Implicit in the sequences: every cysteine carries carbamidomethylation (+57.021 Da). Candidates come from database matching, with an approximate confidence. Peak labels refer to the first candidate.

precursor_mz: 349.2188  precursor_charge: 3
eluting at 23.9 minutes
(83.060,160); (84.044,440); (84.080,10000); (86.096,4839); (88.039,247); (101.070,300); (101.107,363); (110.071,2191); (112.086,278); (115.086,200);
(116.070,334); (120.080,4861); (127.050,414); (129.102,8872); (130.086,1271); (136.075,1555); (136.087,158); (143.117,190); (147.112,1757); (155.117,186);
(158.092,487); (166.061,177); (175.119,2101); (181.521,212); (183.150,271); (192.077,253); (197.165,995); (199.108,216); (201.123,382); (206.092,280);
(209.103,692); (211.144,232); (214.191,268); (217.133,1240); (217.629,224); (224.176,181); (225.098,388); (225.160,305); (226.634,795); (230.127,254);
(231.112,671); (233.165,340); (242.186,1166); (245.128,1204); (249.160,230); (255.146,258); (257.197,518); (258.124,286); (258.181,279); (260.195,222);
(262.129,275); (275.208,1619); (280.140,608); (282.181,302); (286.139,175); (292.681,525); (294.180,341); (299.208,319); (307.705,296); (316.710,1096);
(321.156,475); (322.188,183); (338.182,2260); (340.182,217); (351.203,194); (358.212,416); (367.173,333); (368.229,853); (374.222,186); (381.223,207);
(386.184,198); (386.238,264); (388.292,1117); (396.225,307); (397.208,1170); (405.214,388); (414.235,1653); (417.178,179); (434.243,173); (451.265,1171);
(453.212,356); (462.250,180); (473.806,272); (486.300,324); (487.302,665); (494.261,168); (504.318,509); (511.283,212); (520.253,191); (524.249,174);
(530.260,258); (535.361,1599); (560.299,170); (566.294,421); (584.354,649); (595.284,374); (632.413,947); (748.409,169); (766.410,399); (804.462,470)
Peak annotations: 84.08 K-NH3 immonium, 86.10 L/I immonium, 88.04 D immonium, 101.11 a1, 120.08 F immonium, 129.10 y1-H2O, 130.09 y1-NH3, 147.11 y1, 199.11 b4-NH3^2, 214.19 a2, 224.18 b2-H2O, 225.16 b2-NH3, 242.19 b2, 257.20 y2-H2O, 258.18 y2-NH3, 275.21 y2, 282.18 b3-NH3, 286.14 IGD internal, 299.21 b3, 316.71 y5^2, 358.21 PFL internal, 374.22 y6^2, 386.24 a4, 388.29 y3, 396.23 b4-H2O, 397.21 b4-NH3, 414.24 b4, 417.18 GDPF internal, 494.26 b5-NH3, 511.28 b5, 535.36 y4, 632.41 y5, 804.46 y7
ID: KIGDPFLKK
Confidence: 0.99
PTMs: none; Elemental formula: C50H84N12O12; Matched intensity: 59%; Protein match: Small ribosomal subunit protein eS1 (RPS3A, A0A125YZM9); Protein positions: 19-27; Organism: Toxoplasma gondii; Residues the ladder does not order: K1-I2
Likely co-fragmented peptide: AAHSLDLYR (3+), giving 175.12 y1, 280.14 b3, 338.18 y2, 367.17 b4, 451.27 y3, 566.29 y4, 595.28 b6, 766.41 y6

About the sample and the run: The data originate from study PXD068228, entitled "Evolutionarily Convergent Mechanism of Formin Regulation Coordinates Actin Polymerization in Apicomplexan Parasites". The specimen is from Toxoplasma gondii ME49. Experimental condition: strain: ME49; extract: in-gel tryptic digest. Protein cleavage by trypsin. Note that the instrument was Orbitrap Eclipse.